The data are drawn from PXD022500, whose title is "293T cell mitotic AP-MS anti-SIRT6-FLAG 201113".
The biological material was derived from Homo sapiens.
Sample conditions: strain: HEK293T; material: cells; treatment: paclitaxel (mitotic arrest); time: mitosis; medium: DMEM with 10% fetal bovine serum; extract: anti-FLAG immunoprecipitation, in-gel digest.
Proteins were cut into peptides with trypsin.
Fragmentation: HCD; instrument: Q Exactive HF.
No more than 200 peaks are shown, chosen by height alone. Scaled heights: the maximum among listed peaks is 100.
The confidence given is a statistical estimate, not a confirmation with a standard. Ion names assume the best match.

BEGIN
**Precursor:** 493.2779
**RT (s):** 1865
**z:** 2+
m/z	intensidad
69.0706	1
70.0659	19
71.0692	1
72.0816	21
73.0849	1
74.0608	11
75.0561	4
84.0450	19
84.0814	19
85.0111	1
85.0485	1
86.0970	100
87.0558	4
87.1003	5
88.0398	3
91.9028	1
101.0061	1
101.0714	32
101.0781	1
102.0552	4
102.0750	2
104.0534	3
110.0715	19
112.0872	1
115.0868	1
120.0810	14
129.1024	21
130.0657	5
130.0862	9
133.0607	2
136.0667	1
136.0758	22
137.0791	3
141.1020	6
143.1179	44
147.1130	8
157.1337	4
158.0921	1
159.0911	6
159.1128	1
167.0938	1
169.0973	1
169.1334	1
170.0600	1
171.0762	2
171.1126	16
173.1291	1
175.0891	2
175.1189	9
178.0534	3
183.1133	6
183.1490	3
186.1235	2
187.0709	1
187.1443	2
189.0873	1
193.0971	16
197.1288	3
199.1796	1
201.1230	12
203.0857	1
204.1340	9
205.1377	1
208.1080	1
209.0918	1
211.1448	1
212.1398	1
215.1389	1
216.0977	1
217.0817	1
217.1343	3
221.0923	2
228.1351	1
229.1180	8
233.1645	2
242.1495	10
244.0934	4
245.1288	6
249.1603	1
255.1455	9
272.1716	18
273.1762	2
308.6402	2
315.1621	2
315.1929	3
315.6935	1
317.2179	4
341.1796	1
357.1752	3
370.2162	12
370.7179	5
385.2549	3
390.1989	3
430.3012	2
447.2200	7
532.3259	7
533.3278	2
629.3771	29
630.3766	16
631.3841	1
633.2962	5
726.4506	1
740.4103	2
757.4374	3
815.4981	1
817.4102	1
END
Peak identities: 175.1189 y1, 272.1716 y2, 385.2549 y3, 532.3259 y4, 629.3771 y5, 315.1929 y5(2+), 757.4374 y6, 229.1180 b2, 357.1752 b3, 158.0921 y1-NH3, 255.1455 y2-NH3, 740.4103 y6-NH3, 201.1230 a2, 70.0659 imm(P), 84.0450 imm(Q-NH3), 86.0970 imm(L/I), 88.0398 imm(D), 101.0714 imm(Q), 112.0872 imm(R-NH3), 120.0810 imm(F), 71.0692 imm(P)+i, 85.0485 imm(Q-NH3)+i, 87.1003 imm(L/I)+i, 102.0750 imm(Q)+i, 273.1762 y2+i, 315.6935 y5(2+)+i, 533.3278 y4+i, 630.3766 y5+i, 631.3841 y5+2i
Possible sequences:
1. LDQPFIPR, 0.99
Chemical formula: C46H72N12O12; Theoretical neutral mass: 984.5393 Da; Error: +2.0 ppm; Intensity explained: 46%; Bonds covered: 6 of 7; Species: Homo sapiens; Precursor neutral mass: 984.541 Da